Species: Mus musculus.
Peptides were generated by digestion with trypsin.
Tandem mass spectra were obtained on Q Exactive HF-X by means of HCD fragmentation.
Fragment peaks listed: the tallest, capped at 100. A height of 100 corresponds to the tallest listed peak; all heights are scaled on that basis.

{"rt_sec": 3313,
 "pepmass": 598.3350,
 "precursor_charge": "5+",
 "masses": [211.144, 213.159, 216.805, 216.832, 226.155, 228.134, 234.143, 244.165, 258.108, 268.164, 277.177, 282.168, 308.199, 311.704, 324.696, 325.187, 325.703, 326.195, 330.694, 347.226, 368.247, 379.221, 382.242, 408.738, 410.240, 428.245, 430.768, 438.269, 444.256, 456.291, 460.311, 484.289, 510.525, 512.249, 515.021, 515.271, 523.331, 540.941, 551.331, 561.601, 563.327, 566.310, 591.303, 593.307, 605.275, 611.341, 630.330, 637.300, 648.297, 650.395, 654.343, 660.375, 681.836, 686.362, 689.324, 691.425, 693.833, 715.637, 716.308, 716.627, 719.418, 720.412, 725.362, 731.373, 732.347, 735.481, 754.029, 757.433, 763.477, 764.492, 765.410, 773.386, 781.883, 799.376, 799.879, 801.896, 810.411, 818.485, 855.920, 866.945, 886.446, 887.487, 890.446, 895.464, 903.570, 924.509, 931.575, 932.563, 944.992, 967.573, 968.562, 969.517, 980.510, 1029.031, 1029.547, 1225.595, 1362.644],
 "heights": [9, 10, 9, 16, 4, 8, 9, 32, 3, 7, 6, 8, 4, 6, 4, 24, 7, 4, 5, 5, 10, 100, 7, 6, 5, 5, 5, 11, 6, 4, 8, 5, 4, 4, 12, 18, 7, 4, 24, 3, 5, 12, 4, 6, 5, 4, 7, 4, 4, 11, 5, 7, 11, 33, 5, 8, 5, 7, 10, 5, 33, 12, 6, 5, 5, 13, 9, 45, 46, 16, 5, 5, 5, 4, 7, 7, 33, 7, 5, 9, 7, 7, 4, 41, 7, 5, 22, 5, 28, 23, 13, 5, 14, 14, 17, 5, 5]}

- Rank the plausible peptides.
  LVSRPPLPAPAVGIGTVHQQQHEDILSK (99%)

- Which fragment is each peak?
  y2: 234.143
y3: 347.226
y4: 460.311
y11²⁺: 681.836
y12²⁺: 731.373
y14²⁺: 810.411
y15²⁺: 866.945
y16²⁺: 895.464
y17²⁺: 944.992
y17³⁺: 630.330
y18²⁺: 980.510
y19²⁺: 1029.031
y19³⁺: 686.362
b2: 213.159
b4: 456.291
b5²⁺: 277.177
b6: 650.395
b6²⁺: 325.703
b7: 763.477
b7²⁺: 382.242
b8²⁺: 430.768
b9: 931.575
y13-NH3²⁺: 773.386
y14-NH3²⁺: 801.896
y16-H2O²⁺: 886.446
a7: 735.481
a9: 903.570
internal AVG: 228.134
internal PAV: 268.164
internal PAVG: 325.187
internal PAVGI: 438.269